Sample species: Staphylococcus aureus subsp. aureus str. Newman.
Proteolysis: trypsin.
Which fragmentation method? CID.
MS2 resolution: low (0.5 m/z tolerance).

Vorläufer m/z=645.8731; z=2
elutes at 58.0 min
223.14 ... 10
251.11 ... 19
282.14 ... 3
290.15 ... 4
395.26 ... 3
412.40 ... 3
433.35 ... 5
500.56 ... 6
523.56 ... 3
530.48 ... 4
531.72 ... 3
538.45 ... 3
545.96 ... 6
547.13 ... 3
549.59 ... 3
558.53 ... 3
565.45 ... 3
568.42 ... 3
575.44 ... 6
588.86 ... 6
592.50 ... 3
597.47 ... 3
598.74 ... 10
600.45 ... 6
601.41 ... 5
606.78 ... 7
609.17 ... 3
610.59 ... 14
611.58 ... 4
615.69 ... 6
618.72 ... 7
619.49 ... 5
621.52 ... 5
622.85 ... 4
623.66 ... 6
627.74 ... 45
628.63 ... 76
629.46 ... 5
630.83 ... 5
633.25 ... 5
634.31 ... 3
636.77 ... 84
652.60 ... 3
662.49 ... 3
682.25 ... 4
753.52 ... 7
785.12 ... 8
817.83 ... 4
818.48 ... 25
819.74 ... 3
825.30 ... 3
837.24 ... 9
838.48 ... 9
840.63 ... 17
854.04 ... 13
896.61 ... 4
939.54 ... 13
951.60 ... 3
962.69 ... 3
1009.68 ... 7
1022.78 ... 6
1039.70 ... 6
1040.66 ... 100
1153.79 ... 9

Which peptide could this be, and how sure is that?
HITVSTSGIIPR(+10) (prob. 0.99)

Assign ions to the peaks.
m/z 223.14: a2
m/z 251.11: b2
m/z 282.14: y2
m/z 395.26: y3
m/z 433.35: b4-H2O
m/z 538.45: b5
m/z 565.45: y5
m/z 621.52: b6-H2O
m/z 636.77: precursor-H2O²⁺
m/z 652.60: y6
m/z 753.52: y7
m/z 840.63: y8
m/z 896.61: b9
m/z 939.54: y9
m/z 1009.68: b10
m/z 1022.78: y10-H2O
m/z 1040.66: y10
m/z 1153.79: y11

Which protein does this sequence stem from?
Probable dual-specificity RNA methyltransferase RlmN (rlmN, A6QGB8), residues 205 to 216.

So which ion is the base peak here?
m/z 1040.66 is due to y10, that is, the last 10 residues (TVSTSGIIPR), charge 1+.